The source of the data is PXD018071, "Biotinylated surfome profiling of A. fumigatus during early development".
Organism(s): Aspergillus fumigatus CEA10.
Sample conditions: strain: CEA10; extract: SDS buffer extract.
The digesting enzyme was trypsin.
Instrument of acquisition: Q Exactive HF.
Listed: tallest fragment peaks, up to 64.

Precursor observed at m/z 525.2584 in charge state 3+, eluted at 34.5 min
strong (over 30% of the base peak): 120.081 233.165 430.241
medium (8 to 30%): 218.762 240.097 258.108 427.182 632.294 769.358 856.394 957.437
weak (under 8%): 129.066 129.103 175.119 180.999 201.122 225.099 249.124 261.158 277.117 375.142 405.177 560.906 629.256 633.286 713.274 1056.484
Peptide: IFEQVTSHSDPASR [0.99]
Explained intensity: 79%
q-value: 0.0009
Protein's organism: Aspergillus fumigatus
Measured neutral mass: 1572.753 Da
Order not fixed by the main ion series: I1-F2, E3-V5, S9-D10, P11-S13
Ions assigned: 120.081 [imm. F]; 175.119 [y1+]; 201.122 [int. VT]; 225.099 [int. SH]; 233.165 [a2+]; 240.097 [int. EQ-H2O]; 249.124 [int. FE-CO]; 258.108 [int. EQ]; 261.158 [b2+]; 277.117 [int. FE]; 405.177 [int. FEQ]; 430.241 [y4+]; 632.294 [y6+]; 769.358 [y7+]; 856.394 [y8+]; 957.437 [y9+]